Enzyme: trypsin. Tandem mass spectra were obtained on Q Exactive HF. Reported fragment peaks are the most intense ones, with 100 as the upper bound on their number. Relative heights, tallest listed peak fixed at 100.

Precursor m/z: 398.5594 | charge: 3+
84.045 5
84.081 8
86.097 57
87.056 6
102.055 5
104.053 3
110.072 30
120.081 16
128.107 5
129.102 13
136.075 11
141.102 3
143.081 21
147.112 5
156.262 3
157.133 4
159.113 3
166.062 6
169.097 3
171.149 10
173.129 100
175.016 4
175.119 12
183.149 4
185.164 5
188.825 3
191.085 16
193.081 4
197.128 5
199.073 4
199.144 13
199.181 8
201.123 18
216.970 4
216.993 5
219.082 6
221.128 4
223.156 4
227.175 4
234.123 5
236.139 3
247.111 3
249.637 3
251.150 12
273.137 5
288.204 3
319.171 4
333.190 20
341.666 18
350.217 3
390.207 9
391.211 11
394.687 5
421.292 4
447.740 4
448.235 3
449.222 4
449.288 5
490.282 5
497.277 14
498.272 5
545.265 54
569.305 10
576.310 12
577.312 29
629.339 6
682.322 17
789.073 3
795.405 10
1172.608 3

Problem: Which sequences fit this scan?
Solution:
1. SIVVIHPDTGR (99%)

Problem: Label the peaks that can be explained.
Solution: 175.119 y1, 333.190 y3, 545.265 y5, 273.137 y5^2, 682.322 y6, 341.666 y6^2, 795.405 y7, 447.740 y8^2, 497.277 y9^2, 201.123 b2, 173.129 a2, 171.149 internal VV-CO, 199.144 internal VV, 223.156 internal IH-CO, 251.150 internal IH, 350.217 internal VIH, 449.288 internal VVIH, 86.097 immonium L/I, 110.072 immonium H

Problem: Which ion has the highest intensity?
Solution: The peak at m/z 173.129 comes from a2, that is, the first 2 residues (SI), charge 1+, minus CO.

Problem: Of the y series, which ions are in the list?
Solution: y1, y3, y5, y6, y7, y8 and y9.